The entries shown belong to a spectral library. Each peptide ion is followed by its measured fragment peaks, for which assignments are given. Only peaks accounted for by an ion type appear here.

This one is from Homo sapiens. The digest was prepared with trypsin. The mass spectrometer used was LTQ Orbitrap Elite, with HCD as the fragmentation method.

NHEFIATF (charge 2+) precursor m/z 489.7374
110.071	109	Imm-H
120.081	819	Imm-F
145.098	69	AT-28 internal
166.086	999	y1
173.092	89	AT internal
224.114	87	a2
235.083	166	b2-17
249.123	130	y2-18
252.109	676	b2
267.109	52	HE internal
267.134	411	y2
277.118	118	EF internal
320.161	163	y3-18
363.140	54	b3-18
364.125	104	b3-17
381.152	772	b3
414.174	52	HEF internal
423.709	59	y7-18^2+
433.246	40	y4-18
480.732	36	precursor-18^2+
500.224	100	a4
511.194	132	b4-17
527.261	38	HEFI internal
528.220	906	b4
613.308	121	a5
624.282	59	b5-17
641.305	413	b5
684.344	32	a6
712.342	240	b6
795.377	42	b7-18
813.387	57	b7
Reliability: 0.99

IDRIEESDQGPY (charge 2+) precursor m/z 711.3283
101.071	40	Imm-Q
127.087	179	GP-28 internal
136.075	36	Imm-Y
155.081	283	GP internal
182.081	51	y1
244.094	28	DQ internal
279.134	999	y2
336.155	256	y3
368.191	30	b3-17
385.220	54	b3
470.724	27	b8-18^2+
479.730	45	b8^2+
563.260	39	b10-18^2+
572.266	35	b10^2+
627.346	96	b5
728.393	32	a6
756.388	134	b6
815.425	27	a7
843.423	63	b7
940.441	35	b8-18
941.427	26	b8-17
958.447	560	b8
1058.508	89	a9
1086.505	327	b9
1115.531	243	a10
1125.510	52	b10-18
1126.502	117	b10-17
1143.527	677	b10
Reliability: 0.99